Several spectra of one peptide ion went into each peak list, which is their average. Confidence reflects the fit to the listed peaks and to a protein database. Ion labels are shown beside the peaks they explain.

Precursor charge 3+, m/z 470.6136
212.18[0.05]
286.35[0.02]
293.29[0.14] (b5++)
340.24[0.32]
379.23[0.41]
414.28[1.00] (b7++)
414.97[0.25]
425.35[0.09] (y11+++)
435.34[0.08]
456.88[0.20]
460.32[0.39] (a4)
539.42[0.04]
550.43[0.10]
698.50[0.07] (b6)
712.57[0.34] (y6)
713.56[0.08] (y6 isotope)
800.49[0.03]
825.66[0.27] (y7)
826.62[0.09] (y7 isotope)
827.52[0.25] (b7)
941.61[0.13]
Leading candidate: HNVHPLELPLIK [fairly high]
Modified residues: none
Chemical formula: C66H108N18O16
Matched intensity: 63%
Residues the ladder does not order: N2-P5, L8-K12

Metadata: Sample species: Zea mays. The experiment used HCD for fragmentation. The fragment scans are low resolution (about ±0.5 m/z).